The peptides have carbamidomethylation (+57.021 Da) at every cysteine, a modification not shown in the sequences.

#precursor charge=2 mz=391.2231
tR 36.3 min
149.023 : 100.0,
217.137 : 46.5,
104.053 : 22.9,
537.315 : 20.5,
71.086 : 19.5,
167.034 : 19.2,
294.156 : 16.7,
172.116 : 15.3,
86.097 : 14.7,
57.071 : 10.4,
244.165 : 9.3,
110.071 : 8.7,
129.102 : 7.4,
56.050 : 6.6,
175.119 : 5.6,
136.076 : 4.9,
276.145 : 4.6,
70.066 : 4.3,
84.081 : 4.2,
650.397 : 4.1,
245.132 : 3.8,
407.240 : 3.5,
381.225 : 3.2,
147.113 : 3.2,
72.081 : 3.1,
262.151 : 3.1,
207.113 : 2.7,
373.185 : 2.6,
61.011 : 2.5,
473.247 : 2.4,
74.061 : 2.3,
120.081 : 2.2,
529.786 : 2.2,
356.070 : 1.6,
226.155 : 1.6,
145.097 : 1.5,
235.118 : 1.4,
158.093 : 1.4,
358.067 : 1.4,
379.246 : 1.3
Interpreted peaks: {"147.113": "y1", "244.165": "y2", "381.225": "y3", "537.315": "y5", "650.397": "y6", "245.132": "b2", "129.102": "y1-H2O", "226.155": "y2-H2O", "217.137": "a2", "294.156": "internal GVH", "407.240": "internal IGVH", "70.066": "imm P", "72.081": "imm V", "84.081": "imm K-NH3", "86.097": "imm L/I", "104.053": "imm M", "110.071": "imm H"}
Best match: MIGVHPK (almost certain, 99%)
Formula: C35H60N10O8S
Calculated mass: 780.4316 Da
Precursor error: +0.0 ppm
Intensity explained: 45%
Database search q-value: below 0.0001
Protein match: Phosphoenolpyruvate synthase (ppsA, Q02KR1)
Protein positions: 516-522
Taxon: Pseudomonas aeruginosa
Measured neutral mass: 780.432 Da

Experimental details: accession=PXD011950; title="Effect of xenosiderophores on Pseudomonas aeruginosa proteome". organism=Pseudomonas aeruginosa PAO1. The sample: strain: PAO1; material: cell lysate; medium: iron-starvation medium. Peptides were generated by digestion with trypsin. MS/MS acquired on Q Exactive.